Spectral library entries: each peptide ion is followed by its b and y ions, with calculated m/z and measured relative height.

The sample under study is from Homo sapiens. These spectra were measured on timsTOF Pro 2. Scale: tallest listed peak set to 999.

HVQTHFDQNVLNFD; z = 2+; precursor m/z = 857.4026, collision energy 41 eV
mz 281.113 abund 357 "y2"
mz 395.156 abund 418 "y3"
mz 466.241 abund 540 "b4"
mz 508.240 abund 581 "y4"
mz 603.300 abund 367 "b5"
mz 607.309 abund 459 "y5"
mz 750.368 abund 668 "b6"
mz 849.410 abund 999 "y7"
mz 865.395 abund 744 "b7"
mz 993.454 abund 392 "b8"
mz 1107.497 abund 107 "b9"
mz 1206.565 abund 413 "b10"
mz 1319.649 abund 510 "b11"

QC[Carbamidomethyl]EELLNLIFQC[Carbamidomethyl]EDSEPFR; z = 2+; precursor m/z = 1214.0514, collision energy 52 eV
mz 322.187 abund 906 "y2"
mz 419.240 abund 783 "y3"
mz 547.182 abund 906 "b4"
mz 635.315 abund 999 "y5"
mz 660.266 abund 855 "b5"
mz 750.342 abund 103 "y6"
mz 773.350 abund 937 "b6"
mz 1039.415 abund 669 "y8"
mz 1167.474 abund 865 "y9"
mz 1260.629 abund 525 "b10"
mz 1314.542 abund 556 "y10"
mz 1427.626 abund 803 "y11"

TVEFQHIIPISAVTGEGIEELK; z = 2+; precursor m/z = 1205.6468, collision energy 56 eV
mz 260.197 abund 620 "y2"
mz 330.166 abund 323 "b3"
mz 477.234 abund 757 "b4"
mz 518.282 abund 800 "y4"
mz 605.293 abund 639 "b5"
mz 631.366 abund 385 "y5"
mz 688.388 abund 999 "y6"
mz 742.352 abund 732 "b6"
mz 817.430 abund 465 "y7"
mz 855.436 abund 372 "b7"
mz 874.452 abund 329 "y8"
mz 968.520 abund 521 "b8"
mz 975.499 abund 366 "y9"
mz 1074.568 abund 285 "y10"
mz 1145.605 abund 298 "y11"
mz 1178.657 abund 652 "b10"
mz 1232.637 abund 416 "y12"
mz 1265.689 abund 292 "b11"
mz 1435.794 abund 472 "b13"
mz 1442.774 abund 341 "y14"

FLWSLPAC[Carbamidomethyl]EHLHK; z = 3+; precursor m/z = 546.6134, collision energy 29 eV
mz 284.172 abund 415 "y2"
mz 397.256 abund 251 "y3"
mz 496.243 abund 501 "y8²⁺"
mz 534.271 abund 247 "b4"
mz 552.785 abund 999 "y9²⁺"
mz 689.340 abund 640 "y11²⁺"
mz 823.388 abund 340 "y6"
mz 894.425 abund 378 "y7"
mz 991.478 abund 176 "y8"
mz 1191.594 abund 150 "y10"

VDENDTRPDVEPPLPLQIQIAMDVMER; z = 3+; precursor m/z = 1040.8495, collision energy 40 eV
mz 534.270 abund 293 "y4"
mz 649.297 abund 113 "y5"
mz 732.834 abund 773 "b13²⁺"
mz 772.402 abund 926 "y13²⁺"
mz 789.376 abund 999 "b14²⁺"
mz 837.902 abund 124 "b15²⁺"
mz 851.375 abund 260 "y7"
mz 877.471 abund 604 "y15²⁺"
mz 925.997 abund 542 "y16²⁺"
mz 958.473 abund 581 "b17²⁺"
mz 964.459 abund 367 "y8"
mz 990.518 abund 514 "y17²⁺"
mz 1015.015 abund 457 "b18²⁺"
mz 1141.512 abund 119 "b10"
mz 1270.555 abund 502 "b11"
mz 1543.797 abund 141 "y13"

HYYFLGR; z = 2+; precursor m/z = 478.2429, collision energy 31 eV
mz 301.130 abund 486 "b2"
mz 464.193 abund 311 "b3"
mz 492.293 abund 679 "y4"
mz 655.356 abund 999 "y5"
mz 818.420 abund 381 "y6"

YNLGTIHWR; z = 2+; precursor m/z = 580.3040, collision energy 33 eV
mz 361.198 abund 388 "y2"
mz 498.257 abund 822 "y3"
mz 611.341 abund 525 "y4"
mz 712.389 abund 737 "y5"
mz 769.410 abund 999 "y6"
mz 882.494 abund 559 "y7"
mz 996.537 abund 599 "y8"

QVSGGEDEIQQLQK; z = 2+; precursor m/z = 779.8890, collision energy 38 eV
mz 275.171 abund 957 "y2"
mz 315.166 abund 262 "b3"
mz 372.188 abund 779 "b4"
mz 388.255 abund 623 "y3"
mz 429.209 abund 858 "b5"
mz 516.314 abund 723 "y4"
mz 644.373 abund 425 "y5"
mz 757.457 abund 999 "y6"
mz 802.321 abund 305 "b8"
mz 886.499 abund 638 "y7"
mz 1001.526 abund 439 "y8"
mz 1043.464 abund 503 "b10"
mz 1130.569 abund 631 "y9"
mz 1187.590 abund 248 "y10"
mz 1244.612 abund 673 "y11"
mz 1331.644 abund 666 "y12"
mz 1430.712 abund 524 "y13"

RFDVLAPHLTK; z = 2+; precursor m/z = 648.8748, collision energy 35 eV
mz 248.160 abund 999 "y2"
mz 361.245 abund 455 "y3"
mz 518.272 abund 617 "b4"
mz 595.356 abund 470 "y5"
mz 631.356 abund 73 "b5"
mz 666.393 abund 551 "y6"
mz 702.393 abund 294 "b6"
mz 799.446 abund 793 "b7"
mz 878.546 abund 250 "y8"
mz 936.505 abund 360 "b8"
mz 1049.589 abund 389 "b9"

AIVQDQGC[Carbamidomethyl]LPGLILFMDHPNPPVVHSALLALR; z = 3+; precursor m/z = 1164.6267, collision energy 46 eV
mz 284.197 abund 503 "b3"
mz 359.240 abund 761 "y3"
mz 412.255 abund 490 "b4"
mz 472.324 abund 165 "y4"
mz 527.282 abund 642 "b5"
mz 636.893 abund 794 "y12²⁺"
mz 655.341 abund 542 "b6"
mz 742.441 abund 522 "y14²⁺"
mz 810.970 abund 999 "y15²⁺"
mz 872.393 abund 695 "b8"
mz 934.004 abund 648 "y17²⁺"
mz 985.477 abund 886 "b9"
mz 1082.530 abund 337 "b10"
mz 1120.622 abund 820 "y20²⁺"
mz 1254.201 abund 655 "y23²⁺"
mz 1272.779 abund 165 "y12"
mz 1310.743 abund 767 "y24²⁺"
mz 1390.759 abund 847 "y25²⁺"
mz 1483.874 abund 126 "y14"
mz 1540.812 abund 681 "y28²⁺"